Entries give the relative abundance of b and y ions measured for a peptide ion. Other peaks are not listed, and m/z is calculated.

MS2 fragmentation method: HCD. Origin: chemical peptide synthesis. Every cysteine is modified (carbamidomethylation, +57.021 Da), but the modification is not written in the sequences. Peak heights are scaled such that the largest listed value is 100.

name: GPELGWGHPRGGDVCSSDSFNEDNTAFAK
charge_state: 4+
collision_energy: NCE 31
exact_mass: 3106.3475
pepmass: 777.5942
peak_mz: [147.113, 155.081, 183.113, 218.150, 284.124, 365.218, 397.208, 436.255, 537.303, 640.309, 651.346, 658.810, 708.344, 738.320, 766.373, 788.360, 831.876, 834.389, 875.392, 895.416, 932.905, 976.421, 1009.458, 1144.565]
I: [60, 61, 14, 46, 88, 57, 26, 21, 24, 27, 48, 32, 58, 18, 85, 25, 33, 32, 25, 100, 65, 66, 93, 22]
ann: ["y1", "b2", "y3++", "y2", "b3", "y3", "b4", "y4", "y5", "b6", "y6", "b13++", "b14++", "b21+++", "y7", "b15++", "b16++", "b8", "b17++", "y8", "b18++", "b19++", "y9", "b11"]

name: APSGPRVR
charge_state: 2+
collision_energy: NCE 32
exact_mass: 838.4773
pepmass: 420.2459
peak_mz: [169.097, 175.119, 292.685, 336.201, 384.727, 584.363, 671.395]
I: [22, 57, 8, 7, 100, 9, 12]
ann: ["b2", "y1", "y5++", "y6++", "y7++", "y5", "y6"]

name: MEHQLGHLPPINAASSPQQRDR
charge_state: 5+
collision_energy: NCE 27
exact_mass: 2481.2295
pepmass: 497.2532
peak_mz: [175.119, 267.144, 290.146, 316.157, 348.508, 348.844, 400.212, 417.190, 443.728, 456.568, 473.732, 480.247, 487.244, 512.934, 522.258, 522.763, 526.208, 558.281, 570.785, 615.303, 627.327, 639.292, 684.348, 719.867, 720.371, 833.372, 946.456]
I: [6, 1, 1, 1, 15, 11, 17, 4, 12, 3, 30, 3, 100, 2, 37, 71, 2, 38, 18, 41, 18, 2, 20, 8, 7, 2, 10]
ann: ["y1", "y6+++", "y2", "b8+++", "b9+++", "y9+++", "y6++", "b7++", "y7++", "b12+++", "b8++", "b13+++", "y8++", "y14+++", "b9++", "y9++", "b4", "y10++", "b10++", "y11++", "b11++", "b5", "b12++", "b13++", "y13++", "b7", "b8"]

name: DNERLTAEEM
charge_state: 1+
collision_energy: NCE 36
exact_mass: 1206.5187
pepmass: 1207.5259
peak_mz: [150.058, 230.077, 279.101, 359.120, 408.144, 515.221, 580.228, 628.305, 693.312, 729.353, 800.390, 849.413, 929.432, 978.456, 1058.475, 1092.499]
I: [4, 14, 2, 15, 2, 37, 3, 7, 2, 6, 6, 34, 26, 7, 23, 100]
ann: ["y1", "b2", "y2", "b3", "y3", "b4", "y5", "b5", "y6", "b6", "b7", "y7", "b8", "y8", "b9", "y9"]

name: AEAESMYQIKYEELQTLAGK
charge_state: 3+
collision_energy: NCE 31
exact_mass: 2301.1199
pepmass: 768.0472
peak_mz: [147.113, 201.087, 204.134, 272.124, 275.171, 388.255, 488.199, 489.303, 617.362, 619.239, 640.348, 696.890, 730.446, 760.920, 842.451, 859.488, 907.971, 951.487, 988.531, 1016.009, 1023.445, 1051.527, 1116.049, 1151.594, 1279.689, 1392.773, 1520.832, 1683.895]
I: [6, 100, 22, 20, 23, 10, 2, 14, 8, 1, 9, 3, 9, 4, 17, 9, 9, 28, 12, 12, 1, 33, 2, 22, 17, 7, 3, 1]
ann: ["y1", "b2", "y2", "b3", "y3", "y4", "b5", "y5", "y6", "b6", "y11++", "y12++", "y7", "y13++", "y14++", "y8", "y15++", "y16++", "y9", "y17++", "b9", "y18++", "y19++", "y10", "y11", "y12", "y13", "y14"]

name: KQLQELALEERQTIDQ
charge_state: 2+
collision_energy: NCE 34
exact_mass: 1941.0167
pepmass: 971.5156
peak_mz: [147.076, 257.161, 262.103, 370.245, 498.303, 627.346, 740.430, 760.395, 784.426, 811.467, 840.968, 889.437, 898.481, 924.551, 1018.480, 1131.564, 1202.601, 1315.685, 1444.728, 1572.786, 1685.870]
I: [68, 43, 28, 40, 7, 18, 17, 42, 12, 17, 17, 65, 58, 9, 61, 71, 100, 60, 35, 16, 14]
ann: ["y1", "b2", "y2", "b3", "b4", "b5", "b6", "y6", "b13++", "b7", "b14++", "y7", "b15++", "b8", "y8", "y9", "y10", "y11", "y12", "y13", "y14"]

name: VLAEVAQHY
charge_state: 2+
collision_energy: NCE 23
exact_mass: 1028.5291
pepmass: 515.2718
peak_mz: [182.081, 213.160, 284.197, 319.140, 373.677, 409.196, 413.239, 424.735, 447.199, 465.738, 512.308, 518.236, 583.345, 617.304, 711.404, 746.347, 817.384, 848.462, 930.468]
I: [1, 46, 11, 4, 1, 6, 10, 2, 4, 7, 7, 19, 2, 16, 1, 20, 100, 1, 9]
ann: ["y1", "b2", "b3", "y2", "y6++", "y7++", "b4", "b8++", "y3", "y8++", "b5", "y4", "b6", "y5", "b7", "y6", "y7", "b8", "y8"]

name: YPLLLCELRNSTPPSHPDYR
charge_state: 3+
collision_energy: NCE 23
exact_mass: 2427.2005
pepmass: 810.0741
peak_mz: [261.123, 338.182, 374.207, 484.733, 487.292, 535.257, 550.262, 680.358, 713.845, 730.882, 770.387, 834.908, 871.406, 914.923, 939.980, 968.458, 971.465, 1028.007, 1046.020, 1084.549, 1460.757]
I: [9, 57, 12, 100, 13, 4, 5, 9, 4, 38, 10, 5, 15, 26, 11, 73, 39, 23, 58, 19, 24]
ann: ["b2", "y2", "b3", "y8++", "b4", "y9++", "y4", "b11++", "y12++", "b12++", "y13++", "y14++", "y7", "y15++", "b16++", "y8", "y16++", "y17++", "b18++", "y18++", "b12"]

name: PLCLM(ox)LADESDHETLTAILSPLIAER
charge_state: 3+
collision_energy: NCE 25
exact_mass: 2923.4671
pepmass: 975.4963
peak_mz: [175.119, 371.175, 631.294, 698.420, 764.326, 785.452, 814.850, 871.392, 898.536, 921.916, 957.435, 1011.620, 1013.977, 1070.519, 1082.657, 1091.055, 1114.035, 1147.597, 1183.704, 1221.115, 1277.657, 1357.672]
I: [4, 6, 8, 53, 22, 100, 34, 34, 77, 39, 86, 53, 90, 76, 28, 9, 40, 20, 33, 20, 6, 21]
ann: ["y1", "b3", "b5", "y6", "b13++", "y7", "b14++", "b15++", "y8", "b16++", "b17++", "y9", "b18++", "b19++", "y10", "y20++", "b20++", "y21++", "y11", "y22++", "y23++", "y24++"]

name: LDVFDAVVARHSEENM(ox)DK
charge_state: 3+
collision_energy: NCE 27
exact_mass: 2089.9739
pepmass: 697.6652
peak_mz: [147.113, 229.118, 262.140, 328.187, 409.175, 590.282, 612.330, 616.770, 652.261, 655.846, 661.319, 666.304, 715.838, 751.357, 808.870, 882.404, 931.939, 972.941, 989.452]
I: [19, 57, 5, 27, 5, 11, 4, 5, 4, 4, 6, 28, 36, 38, 93, 100, 52, 5, 44]
ann: ["y1", "b2", "y2", "b3", "y3", "b5", "b11++", "y10++", "y5", "b12++", "b6", "y11++", "y12++", "y13++", "y14++", "y15++", "y16++", "b17++", "y17++"]

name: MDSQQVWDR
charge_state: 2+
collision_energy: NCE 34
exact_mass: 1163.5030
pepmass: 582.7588
peak_mz: [175.119, 247.075, 290.146, 334.107, 462.165, 476.225, 575.294, 590.224, 703.352, 831.411, 918.443, 1033.470]
I: [82, 65, 34, 12, 7, 100, 88, 3, 91, 26, 98, 71]
ann: ["y1", "b2", "y2", "b3", "b4", "y3", "y4", "b5", "y5", "y6", "y7", "y8"]

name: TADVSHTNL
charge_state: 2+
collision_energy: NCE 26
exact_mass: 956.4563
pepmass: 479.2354
peak_mz: [132.102, 173.092, 246.145, 288.119, 387.187, 474.219, 484.251, 571.283, 611.278, 670.352, 712.326, 785.379, 826.369, 856.416]
I: [10, 61, 4, 23, 2, 2, 7, 22, 3, 19, 3, 100, 8, 15]
ann: ["y1", "b2", "y2", "b3", "b4", "b5", "y4", "y5", "b6", "y6", "b7", "y7", "b8", "y8"]

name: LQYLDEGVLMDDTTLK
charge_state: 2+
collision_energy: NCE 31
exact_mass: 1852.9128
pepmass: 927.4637
peak_mz: [147.113, 242.150, 260.197, 361.245, 405.213, 462.292, 518.297, 577.319, 692.346, 762.367, 823.387, 918.457, 936.471, 1035.539, 1092.561, 1221.603, 1336.630, 1449.714, 1612.777]
I: [6, 100, 2, 7, 37, 13, 1, 13, 14, 1, 20, 1, 22, 4, 20, 7, 13, 5, 2]
ann: ["y1", "b2", "y2", "y3", "b3", "y4", "b4", "y5", "y6", "b6", "y7", "b8", "y8", "y9", "y10", "y11", "y12", "y13", "y14"]

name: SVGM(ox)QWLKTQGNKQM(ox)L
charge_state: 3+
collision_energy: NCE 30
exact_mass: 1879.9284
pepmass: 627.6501
peak_mz: [132.102, 187.108, 244.129, 279.137, 391.165, 407.196, 468.234, 524.268, 532.282, 535.291, 588.824, 649.334, 681.864, 706.355, 737.877, 745.893, 818.387, 819.411, 834.414, 847.921, 875.424, 935.461, 1063.556, 1176.641, 1362.720]
I: [7, 67, 25, 18, 9, 10, 6, 4, 24, 10, 19, 7, 25, 34, 18, 25, 7, 11, 7, 100, 2, 19, 10, 6, 2]
ann: ["y1", "b2", "b3", "y2", "b4", "y3", "y8++", "b9++", "y9++", "y4", "y10++", "y5", "y11++", "y6", "b13++", "y12++", "b7", "y13++", "y7", "y14++", "b15++", "y8", "y9", "y10", "y11"]